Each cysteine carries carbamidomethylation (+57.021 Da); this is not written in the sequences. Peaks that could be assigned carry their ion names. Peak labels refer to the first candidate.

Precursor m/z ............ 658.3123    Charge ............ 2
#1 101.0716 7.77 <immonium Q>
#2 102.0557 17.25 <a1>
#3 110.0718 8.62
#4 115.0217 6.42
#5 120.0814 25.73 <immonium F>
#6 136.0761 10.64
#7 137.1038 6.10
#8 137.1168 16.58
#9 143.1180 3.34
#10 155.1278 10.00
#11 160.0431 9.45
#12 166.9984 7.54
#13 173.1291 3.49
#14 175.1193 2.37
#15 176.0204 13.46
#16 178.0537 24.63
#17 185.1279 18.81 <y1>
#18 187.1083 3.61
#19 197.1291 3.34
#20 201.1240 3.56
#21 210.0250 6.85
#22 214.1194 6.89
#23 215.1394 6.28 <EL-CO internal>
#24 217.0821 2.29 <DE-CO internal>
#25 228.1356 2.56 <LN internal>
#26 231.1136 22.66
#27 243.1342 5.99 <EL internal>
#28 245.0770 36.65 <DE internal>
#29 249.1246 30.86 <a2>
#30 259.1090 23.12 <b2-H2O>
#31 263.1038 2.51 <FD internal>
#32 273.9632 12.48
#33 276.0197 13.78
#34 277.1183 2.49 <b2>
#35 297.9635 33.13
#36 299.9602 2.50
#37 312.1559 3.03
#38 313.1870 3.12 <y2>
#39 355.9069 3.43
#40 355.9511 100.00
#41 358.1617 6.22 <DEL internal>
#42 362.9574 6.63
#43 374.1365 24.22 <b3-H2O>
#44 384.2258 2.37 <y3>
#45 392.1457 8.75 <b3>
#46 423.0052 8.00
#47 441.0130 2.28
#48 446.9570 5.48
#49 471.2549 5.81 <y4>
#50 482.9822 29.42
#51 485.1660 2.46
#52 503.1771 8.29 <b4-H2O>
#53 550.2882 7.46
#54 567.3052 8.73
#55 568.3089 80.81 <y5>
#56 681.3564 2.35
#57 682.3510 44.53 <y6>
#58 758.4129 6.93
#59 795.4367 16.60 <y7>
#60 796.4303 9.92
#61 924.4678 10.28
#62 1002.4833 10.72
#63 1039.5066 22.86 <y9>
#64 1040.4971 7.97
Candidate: EFDELNPSAQR[Label:13C(6)15N(4)]
Reliability: very strong, 99%
Matched intensity: 47%

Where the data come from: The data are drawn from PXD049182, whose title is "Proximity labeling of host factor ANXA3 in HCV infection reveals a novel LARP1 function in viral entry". Sample details: organism: Homo sapiens; hepatitis C virus; strain: Huh7.5; material: cell lysate streptavidin pull-down; extract: biotinylated proteins, streptavidin enrichment, in-gel trypsin digest. The protein sample was treated with trypsin for digestion. Instrument: Q Exactive (fragmentation by HCD).